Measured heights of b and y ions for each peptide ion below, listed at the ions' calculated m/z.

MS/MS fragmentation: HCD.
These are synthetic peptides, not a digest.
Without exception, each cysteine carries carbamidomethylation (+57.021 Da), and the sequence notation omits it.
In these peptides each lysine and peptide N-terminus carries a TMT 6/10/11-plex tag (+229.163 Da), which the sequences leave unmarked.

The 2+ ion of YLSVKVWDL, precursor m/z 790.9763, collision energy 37
247.129 , 1 y2
393.234 , 55 b1
433.208 , 1 y3
506.318 , 28 b2
525.342 , 62 b5(2+)
574.876 , 55 b6(2+)
593.350 , 29 b3
667.915 , 22 b7(2+)
692.418 , 18 b4
725.429 , 100 b8(2+)
889.534 , 15 y5
988.603 , 5 y6
1049.676 , 4 b5
1075.635 , 17 y7
1188.719 , 14 y8

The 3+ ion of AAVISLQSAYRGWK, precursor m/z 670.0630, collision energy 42
301.207 , 68 b1
372.244 , 92 b2
376.276 , 53 y1
388.242 , 3 y4(2+)
469.774 , 3 y5(2+)
471.313 , 100 b3
505.293 , 3 y6(2+)
548.809 , 3 y7(2+)
562.355 , 15 y2
584.397 , 48 b4
612.838 , 4 y8(2+)
619.377 , 49 y3
669.380 , 5 y9(2+)
671.429 , 47 b5
695.406 , 5 b11(2+)
712.896 , 8 y10(2+)
769.438 , 8 y11(2+)
775.478 , 2 y4
784.513 , 9 b6
816.957 , 1 b13(2+)
818.972 , 4 y12(2+)
854.491 , 8 y13(2+)
912.572 , 5 b7
938.541 , 2 y5
999.604 , 3 b8
1009.578 , 3 y6
1096.610 , 6 y7
1224.669 , 6 y8
1337.753 , 4 y9
1424.785 , 10 y10
1537.869 , 4 y11

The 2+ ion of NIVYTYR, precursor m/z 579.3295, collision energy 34
175.119 , 100 y1
338.182 , 11 y2
344.213 , 45 b1
439.230 , 5 y3
457.297 , 55 b2
556.366 , 87 b3
602.293 , 16 y4
701.362 , 26 y5
719.429 , 60 b4
814.446 , 29 y6
820.477 , 56 b5
983.540 , 18 b6

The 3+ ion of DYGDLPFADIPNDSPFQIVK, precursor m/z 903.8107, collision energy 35
345.197 , 12 b1
376.276 , 50 y1
475.344 , 49 y2
480.808 , 5 y6(2+)
508.260 , 6 b2
524.324 , 1 y7(2+)
565.282 , 4 b3
588.428 , 31 y3
680.309 , 98 b4
687.385 , 11 y10(2+)
716.487 , 16 y4
793.393 , 100 b5
863.555 , 9 y5
890.446 , 4 b6
960.608 , 37 y6
1037.514 , 9 b7
1047.640 , 12 y7
1108.551 , 6 b8
1162.667 , 5 y8
1223.578 , 81 b9
1276.710 , 7 y9
1336.662 , 18 b10
1373.763 , 38 y10
1662.785 , 1 b13

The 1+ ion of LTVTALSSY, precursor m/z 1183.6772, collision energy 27
343.254 , 12 b1
444.302 , 15 b2
543.370 , 35 b3
644.418 , 38 b4
715.455 , 69 b5
828.539 , 100 b6
841.430 , 2 y8
915.571 , 58 b7
1002.603 , 23 b8

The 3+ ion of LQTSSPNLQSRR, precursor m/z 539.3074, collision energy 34
175.119 , 92 y1
209.630 , 3 y3(2+)
273.659 , 5 y4(2+)
331.220 , 3 y2
343.254 , 39 b1
418.252 , 15 y3
435.749 , 64 y7(2+)
471.313 , 36 b2
479.265 , 22 y8(2+)
522.781 , 14 y9(2+)
546.311 , 26 y4
572.361 , 34 b3
573.305 , 34 y10(2+)
637.334 , 58 y11(2+)
659.395 , 53 y5
721.402 , 66 b11(2+)
746.425 , 100 b5
773.438 , 5 y6
870.490 , 10 y7
957.520 , 22 y8

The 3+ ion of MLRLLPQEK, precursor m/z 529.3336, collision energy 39
253.163 , 7 y2(2+)
315.702 , 35 b3(2+)
317.192 , 3 y3(2+)
361.211 , 20 b1
365.718 , 53 y4(2+)
372.244 , 11 b4(2+)
376.276 , 44 y1
422.260 , 3 y5(2+)
428.786 , 18 b5(2+)
474.295 , 11 b2
477.312 , 6 b6(2+)
505.318 , 49 y2
541.341 , 8 b7(2+)
556.853 , 2 y7(2+)
605.863 , 10 b8(2+)
630.396 , 4 b3
633.377 , 25 y3
730.430 , 100 y4
743.480 , 2 b4
843.514 , 6 y5
856.564 , 8 b5
956.598 , 4 y6

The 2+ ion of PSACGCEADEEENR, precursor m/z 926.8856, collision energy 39
175.119 , 47 y1
289.162 , 78 y2
327.223 , 3 b1
414.255 , 43 b2
418.204 , 35 y3
485.292 , 32 b3
547.247 , 34 y4
645.323 , 24 b4
676.290 , 100 y5
702.344 , 15 b5
791.317 , 8 y6
862.375 , 33 b6
991.417 , 25 b7
1062.455 , 10 b8
1151.427 , 3 y9
1177.482 , 33 b9
1208.448 , 9 y10
1306.524 , 9 b10
1368.479 , 8 y11
1435.567 , 6 b11
1439.516 , 4 y12
1526.548 , 4 y13
1564.609 , 4 b12
1678.652 , 3 b13

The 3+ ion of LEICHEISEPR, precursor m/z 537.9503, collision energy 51
175.119 , 33 y1
272.172 , 54 y2
343.254 , 34 b1
472.297 , 100 b2
488.246 , 5 y4
585.381 , 25 b3
601.330 , 7 y5
730.373 , 4 y6
745.412 , 13 b4
867.432 , 1 y7

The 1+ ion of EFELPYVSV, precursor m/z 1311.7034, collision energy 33
359.213 , 16 b1
506.281 , 12 b2
564.303 , 4 y5
635.324 , 100 b3
677.387 , 2 y6
748.408 , 70 b4
845.461 , 9 b5
1008.524 , 22 b6
1107.592 , 10 b7
1194.624 , 4 b8

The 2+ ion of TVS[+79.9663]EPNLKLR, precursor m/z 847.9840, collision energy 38
175.119 , 53 y1
288.203 , 13 y2
331.218 , 91 b1
430.286 , 42 b2
485.324 , 25 y6(2+)
549.845 , 6 y7(2+)
645.461 , 7 y3
758.545 , 10 y4
969.641 , 100 y6
1098.683 , 18 y7